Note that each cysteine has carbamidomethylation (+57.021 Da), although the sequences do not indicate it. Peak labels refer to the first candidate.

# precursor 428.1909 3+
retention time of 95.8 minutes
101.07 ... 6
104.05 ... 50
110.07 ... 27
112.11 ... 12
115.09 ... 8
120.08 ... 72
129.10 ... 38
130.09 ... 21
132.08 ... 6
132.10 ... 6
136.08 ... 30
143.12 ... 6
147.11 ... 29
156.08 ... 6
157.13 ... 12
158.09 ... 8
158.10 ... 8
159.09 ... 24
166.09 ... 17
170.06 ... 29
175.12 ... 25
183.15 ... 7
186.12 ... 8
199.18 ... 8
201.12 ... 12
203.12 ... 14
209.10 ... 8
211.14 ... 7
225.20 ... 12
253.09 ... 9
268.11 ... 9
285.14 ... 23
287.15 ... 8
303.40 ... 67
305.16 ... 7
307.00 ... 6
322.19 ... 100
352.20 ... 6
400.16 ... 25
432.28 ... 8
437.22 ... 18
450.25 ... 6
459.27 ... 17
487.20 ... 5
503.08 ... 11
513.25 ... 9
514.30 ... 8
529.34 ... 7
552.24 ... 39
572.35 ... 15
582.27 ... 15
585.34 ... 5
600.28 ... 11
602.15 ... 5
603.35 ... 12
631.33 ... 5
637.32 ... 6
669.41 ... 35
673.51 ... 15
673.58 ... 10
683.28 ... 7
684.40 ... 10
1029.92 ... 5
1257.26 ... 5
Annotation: 175.12: y1 +R | 322.19: y2 +F | 437.22: y3 +D | 552.24: y4 +D | 683.28: y5 +M | 285.14: b2 +FH | 400.16: b3 +D | 513.25: b4 +L | 600.28: b5 +S | 158.09: y1-NH3 | 305.16: y2-NH3 | 268.11: y4-NH3++ | 582.27: b5-H2O | 201.12: internal-LS | 253.09: internal-HD | 104.05: M immonium | 110.07: H immonium | 120.08: F immonium
Match: FHDLSMDDFR
How sure: 99%
Other possibilities: none in contention
Theoretical neutral mass: 1281.5448 Da
Matched intensity: 44%
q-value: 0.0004
Neutral mass: 1281.551 Da
Cleavage: one end was not made by the enzyme
Residues whose order the peaks leave open: F1-H2

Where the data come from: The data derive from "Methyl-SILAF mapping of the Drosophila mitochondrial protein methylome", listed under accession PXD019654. The sample was prepared from Drosophila melanogaster. Proteolysis: trypsin. The technique used to fragment the peptides was HCD.